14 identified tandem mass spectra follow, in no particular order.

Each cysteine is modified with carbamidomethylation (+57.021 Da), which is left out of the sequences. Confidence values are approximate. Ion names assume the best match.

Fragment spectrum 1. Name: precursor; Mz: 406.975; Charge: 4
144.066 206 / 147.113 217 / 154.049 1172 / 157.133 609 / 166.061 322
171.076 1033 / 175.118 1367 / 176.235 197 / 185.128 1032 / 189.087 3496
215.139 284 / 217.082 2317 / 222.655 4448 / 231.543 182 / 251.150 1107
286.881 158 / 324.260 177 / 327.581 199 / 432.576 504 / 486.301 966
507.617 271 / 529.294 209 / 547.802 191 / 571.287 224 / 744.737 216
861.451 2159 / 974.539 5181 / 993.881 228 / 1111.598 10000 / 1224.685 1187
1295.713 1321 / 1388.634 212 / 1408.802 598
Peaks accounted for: 175.118 y1 +R | 222.655 y3²⁺ +LR | 861.451 y7 | 974.539 y8 +L | 1111.598 y9 +H | 1224.685 y10 +I | 1295.713 y11 +A | 432.576 y11³⁺ | 1408.802 y12 +L | 217.082 b2 +SE | 189.087 a2 | 157.133 LA-CO internal | 185.128 LA internal | 251.150 IH internal
Peptide matches:
1. SELAIHLSNTDLRR	99%
Formula: C68H117N23O23
Backbone bonds with an ion: 8 of 13
Protein match: RNA cytidine acetyltransferase (nath-10, O01757)

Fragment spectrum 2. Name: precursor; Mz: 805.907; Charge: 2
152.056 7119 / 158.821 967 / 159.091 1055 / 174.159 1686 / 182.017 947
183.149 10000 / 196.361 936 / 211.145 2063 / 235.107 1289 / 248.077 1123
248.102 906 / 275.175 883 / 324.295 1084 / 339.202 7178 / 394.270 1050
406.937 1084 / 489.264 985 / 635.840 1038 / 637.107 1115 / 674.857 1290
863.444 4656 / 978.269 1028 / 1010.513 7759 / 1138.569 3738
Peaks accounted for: 489.264 y4 | 863.444 y8 | 1010.513 y9 +F | 1138.569 y10 +Q | 674.857 y12²⁺ +PI | 235.107 a2 | 339.202 PIQ internal
Peptide matches:
1. DFPIQFSSTVNEVK	90%
Formula: C73H111N17O24
Backbone bonds with an ion: 5 of 13
Protein match: Flavin-containing monooxygenase (C01H6.4, Q17585)

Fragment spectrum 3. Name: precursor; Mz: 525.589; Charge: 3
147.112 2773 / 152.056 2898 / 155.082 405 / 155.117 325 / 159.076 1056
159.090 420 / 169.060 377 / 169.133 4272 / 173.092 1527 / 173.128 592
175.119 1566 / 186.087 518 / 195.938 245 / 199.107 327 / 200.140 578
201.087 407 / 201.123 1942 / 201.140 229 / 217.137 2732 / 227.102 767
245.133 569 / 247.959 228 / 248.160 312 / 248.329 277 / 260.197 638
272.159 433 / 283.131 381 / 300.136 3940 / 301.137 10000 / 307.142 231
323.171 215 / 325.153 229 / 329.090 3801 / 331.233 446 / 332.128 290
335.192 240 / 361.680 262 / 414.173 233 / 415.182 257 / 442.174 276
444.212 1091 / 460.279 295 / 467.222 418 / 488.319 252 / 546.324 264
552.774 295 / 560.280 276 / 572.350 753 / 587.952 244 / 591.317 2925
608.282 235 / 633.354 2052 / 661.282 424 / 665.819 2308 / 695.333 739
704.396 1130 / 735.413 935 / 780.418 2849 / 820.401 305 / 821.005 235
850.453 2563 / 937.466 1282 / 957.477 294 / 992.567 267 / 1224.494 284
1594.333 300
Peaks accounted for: 147.112 y1 +K | 248.160 y2 +T | 335.192 y3 +S | 820.401 y7 | 957.477 y8 +H | 552.774 y9²⁺ +F | 665.819 y11²⁺ +PE | 444.212 y11³⁺ | 245.133 b2 +IM | 608.282 y10-H2O²⁺ | 217.137 a2
Peptide matches:
1. IMPEFHDQELSTK	90%
Formula: C69H107N17O23S
Backbone bonds with an ion: 7 of 12
Protein match: Mediator of RNA polymerase II transcription subunit 13 (let-19, Q93442)

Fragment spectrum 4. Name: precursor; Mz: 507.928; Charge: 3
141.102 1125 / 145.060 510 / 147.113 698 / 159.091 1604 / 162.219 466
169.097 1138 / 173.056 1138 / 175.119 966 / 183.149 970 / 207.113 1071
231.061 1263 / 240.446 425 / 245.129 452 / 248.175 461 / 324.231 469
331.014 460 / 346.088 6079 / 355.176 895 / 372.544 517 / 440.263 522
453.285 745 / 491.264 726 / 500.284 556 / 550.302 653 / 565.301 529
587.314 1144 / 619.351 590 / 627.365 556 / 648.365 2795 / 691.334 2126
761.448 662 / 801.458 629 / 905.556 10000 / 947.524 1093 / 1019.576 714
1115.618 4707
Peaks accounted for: 147.113 y1 +K | 648.365 y6 | 761.448 y7 +L | 947.524 y8 +W | 1115.618 y10 +PA | 173.056 b2 +DG | 145.060 a2 | 355.176 PAW internal | 159.091 Imm-W
Peptide matches:
1. DGSFPAWLSGTQKK	90%
Formula: C69H104N18O21
Backbone bonds with an ion: 6 of 13
Protein match: UPF0642 protein YBL028C (C49H3.3, Q9GYQ6)

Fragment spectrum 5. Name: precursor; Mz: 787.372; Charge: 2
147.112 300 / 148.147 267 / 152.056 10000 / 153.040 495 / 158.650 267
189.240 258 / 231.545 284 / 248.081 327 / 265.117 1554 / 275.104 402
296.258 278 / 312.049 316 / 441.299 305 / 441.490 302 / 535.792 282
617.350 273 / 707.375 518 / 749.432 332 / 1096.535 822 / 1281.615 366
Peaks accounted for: 147.112 y1 +K | 617.350 y5 | 1096.535 y9 | 1281.615 y11 +GQ | 275.104 b2-H2O | 265.117 a2
Peptide matches:
1. EYGQSQTYLDEIK	90%
Formula: C69H104N16O26
Backbone bonds with an ion: 4 of 12
Protein match: TFIIS central domain-containing protein (CELE_F59E12.9, O01900)

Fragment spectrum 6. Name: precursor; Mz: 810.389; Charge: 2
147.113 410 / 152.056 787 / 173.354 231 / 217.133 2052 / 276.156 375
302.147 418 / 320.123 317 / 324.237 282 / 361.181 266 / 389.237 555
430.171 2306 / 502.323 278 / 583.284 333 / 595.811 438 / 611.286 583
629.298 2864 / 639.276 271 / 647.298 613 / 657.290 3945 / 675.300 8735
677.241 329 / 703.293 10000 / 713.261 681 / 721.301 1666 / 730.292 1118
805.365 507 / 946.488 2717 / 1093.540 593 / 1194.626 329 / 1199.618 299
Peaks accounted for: 147.113 y1 +K | 276.156 y2 +E | 389.237 y3 +L | 502.323 y4 +L | 946.488 y9 | 1093.540 y10 +F | 595.811 y11²⁺ +P | 430.171 b4
Peptide matches:
1. [Gln->pyro-Glu]-QNFGPFGSDNALLEK	99%
Formula: C73H106N18O24
Backbone bonds with an ion: 7 of 14
Protein match: TruB_N domain-containing protein (CELE_Y43B11AR.3, Q9N3X3)

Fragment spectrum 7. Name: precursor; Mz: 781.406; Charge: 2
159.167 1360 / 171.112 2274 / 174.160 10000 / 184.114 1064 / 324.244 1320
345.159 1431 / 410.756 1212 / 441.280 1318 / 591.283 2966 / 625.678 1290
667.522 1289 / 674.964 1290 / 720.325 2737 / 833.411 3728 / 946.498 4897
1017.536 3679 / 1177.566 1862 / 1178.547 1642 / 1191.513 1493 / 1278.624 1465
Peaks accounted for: 591.283 y5 | 720.325 y6 +E | 833.411 y7 +L | 946.498 y8 +L | 1017.536 y9 +A | 1177.566 y10 +C | 1278.624 y11 +T | 171.112 b2 +LG | 345.159 CAL internal
Peptide matches:
1. LGLTCALLESGNWK	99%
Formula: C69H112N18O21S
Backbone bonds with an ion: 8 of 13
Protein match: THO complex subunit 2 (thoc-2, Q18033)

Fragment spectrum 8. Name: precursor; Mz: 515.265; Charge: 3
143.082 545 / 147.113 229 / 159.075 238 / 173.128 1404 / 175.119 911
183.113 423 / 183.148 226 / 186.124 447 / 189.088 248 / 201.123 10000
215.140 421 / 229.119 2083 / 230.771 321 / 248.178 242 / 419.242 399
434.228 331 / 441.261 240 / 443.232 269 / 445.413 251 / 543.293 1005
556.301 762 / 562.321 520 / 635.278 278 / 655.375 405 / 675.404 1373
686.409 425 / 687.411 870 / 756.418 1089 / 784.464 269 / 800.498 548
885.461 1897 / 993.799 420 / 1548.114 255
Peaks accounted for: 175.119 y1 +R | 419.242 y3 +LM | 556.301 y4 +H | 655.375 y5 +V | 756.418 y6 +T | 885.461 y7 +E | 443.232 y7²⁺ | 543.293 y9²⁺ +SI | 229.119 b2 +DL | 434.228 y7-H2O²⁺ | 201.123 a2 | 189.088 TS internal
Peptide matches:
1. DLETSIETVHLMR	99%
Formula: C65H110N18O23S
Backbone bonds with an ion: 8 of 12
Protein match: Cohesin subunit scc-3 (scc-3, Q19555)

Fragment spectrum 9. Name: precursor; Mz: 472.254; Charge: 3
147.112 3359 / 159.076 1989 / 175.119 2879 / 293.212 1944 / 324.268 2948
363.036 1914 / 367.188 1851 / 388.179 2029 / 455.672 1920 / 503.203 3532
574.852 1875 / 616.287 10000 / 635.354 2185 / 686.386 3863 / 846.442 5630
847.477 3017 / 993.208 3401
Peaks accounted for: 147.112 y1 +K | 686.386 y7 | 388.179 b3 +RAC | 503.203 b4 +D | 616.287 b5 +L
Peptide matches:
1. RACDLIPGLQGSK	90%
Formula: C59H103N19O19S
Backbone bonds with an ion: 5 of 12
Protein match: Dimethylglycine dehydrogenase, mitochondrial (CELE_Y37E3.17, A0A486WWC6)

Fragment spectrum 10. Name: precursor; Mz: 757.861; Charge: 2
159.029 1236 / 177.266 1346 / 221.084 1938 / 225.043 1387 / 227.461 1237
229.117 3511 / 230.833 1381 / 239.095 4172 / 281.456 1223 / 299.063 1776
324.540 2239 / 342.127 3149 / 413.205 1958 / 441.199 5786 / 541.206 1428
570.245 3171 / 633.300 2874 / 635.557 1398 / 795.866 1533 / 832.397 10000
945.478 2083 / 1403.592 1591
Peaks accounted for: 633.300 y5 | 832.397 y7 +AQ | 945.478 y8 +L | 342.127 b3 +[Gln->pyro-Glu]-QTE | 441.199 b4 +V | 570.245 b5 +E | 413.205 a4 | 229.117 EV internal
Peptide matches:
1. [Gln->pyro-Glu]-QTEVELAQCQTPK	90%
Formula: C63H103N17O24S
Backbone bonds with an ion: 5 of 12
Protein match: Signal recognition particle subunit SRP68 (srpa-68, Q20822)

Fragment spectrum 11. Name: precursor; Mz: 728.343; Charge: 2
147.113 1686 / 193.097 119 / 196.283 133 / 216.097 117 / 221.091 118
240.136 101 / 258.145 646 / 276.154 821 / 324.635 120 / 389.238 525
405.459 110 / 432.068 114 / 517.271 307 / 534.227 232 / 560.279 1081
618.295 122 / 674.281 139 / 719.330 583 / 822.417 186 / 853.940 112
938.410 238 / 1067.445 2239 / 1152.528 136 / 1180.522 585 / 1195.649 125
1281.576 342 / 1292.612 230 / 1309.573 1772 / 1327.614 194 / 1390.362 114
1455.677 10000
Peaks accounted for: 147.113 y1 +K | 276.154 y2 +E | 389.238 y3 +L | 517.271 y8²⁺ | 618.295 y10²⁺ +SD | 1292.612 y11 +G | 221.091 b2 +YG | 938.410 b8 | 1067.445 b9 +E | 534.227 b9²⁺ | 1180.522 b10 +L | 1309.573 b11 +E | 258.145 y2-H2O | 193.097 a2 | 1152.528 a10 | 1281.576 a11 | 719.330 prec-H2O²⁺ | 1455.677 prec
Peptide matches:
1. YGSDDRLMELEK	99%
Formula: C61H98N16O23S
Backbone bonds with an ion: 7 of 11
Protein match: C3H1-type domain-containing protein (CELE_Y53G8AR.9, Q9N3F7)

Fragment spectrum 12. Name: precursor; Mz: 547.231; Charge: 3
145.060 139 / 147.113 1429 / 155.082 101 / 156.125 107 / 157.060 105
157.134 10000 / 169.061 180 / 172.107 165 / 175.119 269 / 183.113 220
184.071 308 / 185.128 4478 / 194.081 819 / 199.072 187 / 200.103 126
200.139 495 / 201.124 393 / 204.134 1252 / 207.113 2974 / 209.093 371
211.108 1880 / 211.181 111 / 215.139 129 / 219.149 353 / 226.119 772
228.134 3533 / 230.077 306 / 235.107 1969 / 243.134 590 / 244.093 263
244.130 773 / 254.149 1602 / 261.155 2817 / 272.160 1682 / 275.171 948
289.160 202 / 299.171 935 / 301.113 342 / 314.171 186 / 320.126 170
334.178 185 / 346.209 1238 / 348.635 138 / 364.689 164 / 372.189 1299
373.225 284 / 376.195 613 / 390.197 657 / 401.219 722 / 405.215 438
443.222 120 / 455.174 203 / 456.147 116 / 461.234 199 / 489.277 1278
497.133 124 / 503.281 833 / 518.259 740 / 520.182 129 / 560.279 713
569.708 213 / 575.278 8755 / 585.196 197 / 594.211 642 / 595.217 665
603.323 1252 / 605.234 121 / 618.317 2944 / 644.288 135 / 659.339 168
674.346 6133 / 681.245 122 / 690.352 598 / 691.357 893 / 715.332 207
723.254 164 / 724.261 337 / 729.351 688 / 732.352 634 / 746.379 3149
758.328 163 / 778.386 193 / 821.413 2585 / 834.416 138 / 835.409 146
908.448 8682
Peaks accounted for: 147.113 y1 +K | 261.155 y2 +N | 746.379 y6 | 244.093 b2 +EN | 244.130 y2-NH3 | 372.189 y3-NH3 | 729.351 y6-NH3 | 364.689 y6-H2O²⁺
Peptide matches:
1. ENDM[Oxidation]ECVSRNQNK	85%
2. other	15%
Formula: C61H102N22O27S2
Backbone bonds with an ion: 4 of 12
Protein match: ZP domain-containing protein (cutl-5, Q19304)

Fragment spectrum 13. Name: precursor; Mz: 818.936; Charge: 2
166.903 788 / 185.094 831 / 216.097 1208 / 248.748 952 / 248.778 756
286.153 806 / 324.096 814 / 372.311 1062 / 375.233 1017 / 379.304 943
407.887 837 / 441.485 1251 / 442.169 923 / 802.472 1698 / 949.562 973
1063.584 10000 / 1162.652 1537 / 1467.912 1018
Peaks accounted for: 375.233 y3 +ISR | 802.472 y7 | 1063.584 y9 +NF | 1162.652 y10 +V | 216.097 TN internal
Peptide matches:
1. SATTNVNFLNSIISR	90%
Formula: C70H117N21O24
Backbone bonds with an ion: 4 of 14
Protein match: Lysozyme-like protein 1 (lys-1, O62415)

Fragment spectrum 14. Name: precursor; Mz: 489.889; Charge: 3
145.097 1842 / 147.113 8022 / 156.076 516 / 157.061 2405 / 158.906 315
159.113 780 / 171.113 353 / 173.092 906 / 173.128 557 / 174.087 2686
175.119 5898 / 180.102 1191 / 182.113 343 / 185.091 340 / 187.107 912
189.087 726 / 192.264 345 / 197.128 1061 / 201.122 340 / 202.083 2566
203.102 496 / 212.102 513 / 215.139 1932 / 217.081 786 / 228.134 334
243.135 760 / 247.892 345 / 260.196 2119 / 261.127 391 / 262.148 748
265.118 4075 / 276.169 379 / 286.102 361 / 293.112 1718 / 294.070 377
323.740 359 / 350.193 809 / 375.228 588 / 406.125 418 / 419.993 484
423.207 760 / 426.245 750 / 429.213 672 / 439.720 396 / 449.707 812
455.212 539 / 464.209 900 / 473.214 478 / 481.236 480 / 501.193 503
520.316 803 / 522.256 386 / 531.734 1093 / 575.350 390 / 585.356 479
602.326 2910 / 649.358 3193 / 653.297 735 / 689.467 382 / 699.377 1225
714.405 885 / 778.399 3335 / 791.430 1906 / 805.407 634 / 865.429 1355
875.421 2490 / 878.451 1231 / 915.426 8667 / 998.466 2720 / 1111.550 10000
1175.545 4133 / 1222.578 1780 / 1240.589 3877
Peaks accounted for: 175.119 y1 +R | 915.426 y7 | 531.734 y8²⁺ +M[Oxidation] | 1175.545 y9 +L | 293.112 b2 +YE | 449.707 y7-NH3²⁺ | 998.466 y8-CH4SO | 1111.550 y9-CH4SO | 1240.589 y10-CH4SO | 265.118 a2
Peptide matches:
1. YELM[Oxidation]PNEERDR	90%
Formula: C60H94N18O23S
Backbone bonds with an ion: 4 of 10
Protein match: DUF4806 domain-containing protein (C28C12.12, Q95QT5)

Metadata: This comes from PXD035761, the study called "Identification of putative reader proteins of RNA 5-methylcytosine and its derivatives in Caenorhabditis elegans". The sample comes from Caenorhabditis elegans. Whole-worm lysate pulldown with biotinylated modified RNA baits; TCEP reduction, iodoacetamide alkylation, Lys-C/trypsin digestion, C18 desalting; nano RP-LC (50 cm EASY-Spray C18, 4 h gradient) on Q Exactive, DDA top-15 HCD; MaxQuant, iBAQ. The proteins were cleaved with trypsin. Data were collected on Q Exactive. The peak lists were processed by MaxQuant, which moves fragments of known charge to their 1+ m/z.